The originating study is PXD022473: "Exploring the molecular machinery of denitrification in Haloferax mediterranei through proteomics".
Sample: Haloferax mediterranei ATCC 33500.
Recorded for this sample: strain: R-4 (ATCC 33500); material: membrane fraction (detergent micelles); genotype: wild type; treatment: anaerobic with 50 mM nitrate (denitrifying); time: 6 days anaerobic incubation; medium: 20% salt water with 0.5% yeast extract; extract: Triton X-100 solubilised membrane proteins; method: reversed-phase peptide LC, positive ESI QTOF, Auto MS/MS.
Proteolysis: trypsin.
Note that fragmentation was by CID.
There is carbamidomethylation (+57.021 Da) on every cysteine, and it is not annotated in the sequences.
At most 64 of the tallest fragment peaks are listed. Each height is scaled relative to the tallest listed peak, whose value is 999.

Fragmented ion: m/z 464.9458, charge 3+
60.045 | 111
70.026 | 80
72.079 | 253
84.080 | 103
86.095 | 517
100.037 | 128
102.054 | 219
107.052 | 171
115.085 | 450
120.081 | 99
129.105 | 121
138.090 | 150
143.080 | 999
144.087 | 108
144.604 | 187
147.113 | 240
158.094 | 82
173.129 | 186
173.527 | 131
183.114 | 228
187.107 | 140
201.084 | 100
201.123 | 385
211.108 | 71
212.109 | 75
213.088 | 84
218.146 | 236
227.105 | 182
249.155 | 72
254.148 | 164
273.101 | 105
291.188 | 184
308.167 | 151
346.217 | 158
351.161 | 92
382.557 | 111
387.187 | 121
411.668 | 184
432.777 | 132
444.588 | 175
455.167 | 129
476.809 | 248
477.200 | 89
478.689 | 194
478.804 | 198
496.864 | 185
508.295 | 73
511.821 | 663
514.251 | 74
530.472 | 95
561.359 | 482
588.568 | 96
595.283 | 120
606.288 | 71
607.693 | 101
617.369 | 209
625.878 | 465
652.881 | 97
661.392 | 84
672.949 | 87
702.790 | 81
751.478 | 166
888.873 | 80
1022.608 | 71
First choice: AAEVASLAVHLLAK (99%)
Modifications: none; Molecular formula: C63H109N17O18; Mass error: +1.4 ppm; Matched intensity: 54%; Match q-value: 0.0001; Species: Haloferax mediterranei; Order not fixed by the main ion series: A5-S6, A8-V9, H10-L12
Fragment annotation:
147.113  y1
218.146  y2
291.188  y5^2
751.478  y7
432.777  y8^2
511.821  y10^2
561.359  y11^2
625.878  y12^2
661.392  y13^2
143.080  b2
201.123  y2-17
617.369  y12-17^2
652.881  y13-17^2
115.085  a2
308.167  internal-AVH
387.187  internal-EVAS
60.045  Imm-S
72.079  Imm-V
84.080  Imm-K-17
86.095  Imm-L/I
102.054  Imm-E